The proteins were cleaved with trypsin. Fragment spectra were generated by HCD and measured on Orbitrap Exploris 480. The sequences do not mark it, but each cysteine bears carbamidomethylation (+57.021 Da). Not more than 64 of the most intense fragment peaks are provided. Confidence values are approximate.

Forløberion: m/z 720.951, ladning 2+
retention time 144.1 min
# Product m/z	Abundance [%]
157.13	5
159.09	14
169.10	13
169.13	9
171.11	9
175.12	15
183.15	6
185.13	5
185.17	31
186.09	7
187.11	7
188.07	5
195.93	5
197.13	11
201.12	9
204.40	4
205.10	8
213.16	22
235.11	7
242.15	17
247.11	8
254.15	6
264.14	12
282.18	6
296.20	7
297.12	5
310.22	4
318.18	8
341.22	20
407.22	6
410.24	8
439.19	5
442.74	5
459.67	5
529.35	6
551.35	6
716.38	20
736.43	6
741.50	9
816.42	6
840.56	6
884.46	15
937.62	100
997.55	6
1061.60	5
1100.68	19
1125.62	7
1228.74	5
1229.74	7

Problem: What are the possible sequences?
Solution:
1) VLQYPVVLAAVLR, probability 0.99

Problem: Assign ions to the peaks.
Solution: 175.12: y1 | 529.35: y5 | 741.50: y7 | 840.56: y8 | 937.62: y9 | 1100.68: y10 | 1228.74: y11 | 213.16: b2 | 341.22: b3 | 185.17: a2 | 157.13: int. LA-CO | 169.13: int. PV-CO | 171.11: int. AV | 185.13: int. LA | 197.13: int. PV | 242.15: int. LQ | 296.20: int. PVV | 551.35: int. PVVLAA | 1229.74: y11 iso1